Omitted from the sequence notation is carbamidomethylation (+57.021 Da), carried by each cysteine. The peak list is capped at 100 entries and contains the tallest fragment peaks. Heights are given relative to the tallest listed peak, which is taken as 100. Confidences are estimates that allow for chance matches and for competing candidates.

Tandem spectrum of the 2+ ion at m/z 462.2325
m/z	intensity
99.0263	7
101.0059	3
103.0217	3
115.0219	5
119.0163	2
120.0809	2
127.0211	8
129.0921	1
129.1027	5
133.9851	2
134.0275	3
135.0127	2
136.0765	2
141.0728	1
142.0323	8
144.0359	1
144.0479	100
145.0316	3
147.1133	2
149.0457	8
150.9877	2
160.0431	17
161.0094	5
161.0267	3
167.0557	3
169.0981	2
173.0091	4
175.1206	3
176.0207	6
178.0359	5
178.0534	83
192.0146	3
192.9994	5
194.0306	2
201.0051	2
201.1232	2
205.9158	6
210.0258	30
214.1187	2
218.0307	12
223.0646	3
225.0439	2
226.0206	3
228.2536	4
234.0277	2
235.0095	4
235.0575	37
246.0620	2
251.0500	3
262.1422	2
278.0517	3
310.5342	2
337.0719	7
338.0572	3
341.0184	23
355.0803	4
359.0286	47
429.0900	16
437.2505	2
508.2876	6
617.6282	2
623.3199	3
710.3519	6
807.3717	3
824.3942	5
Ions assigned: 710.3519 y6; 508.2876 y4; 824.3942 y7; 623.3199 y5; 807.3717 y7-17; 175.1206 y1; 214.1187 b2; 437.2505 y3; 136.0765 imm(Y)
Best match: VNSDAYVR
Estimated confidence: fairly confident, 90%
Error: -0.4 ppm
Intensity explained: 6%
Neutral mass: 922.450 Da

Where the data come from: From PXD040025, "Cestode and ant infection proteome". This sample is of Temnothorax nylanderi origin. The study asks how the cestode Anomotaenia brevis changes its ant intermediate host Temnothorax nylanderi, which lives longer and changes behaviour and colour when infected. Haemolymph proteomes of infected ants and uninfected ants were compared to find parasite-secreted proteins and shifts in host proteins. The proteins were cleaved with trypsin. Fragmentation by HCD; spectra measured on Q Exactive HF.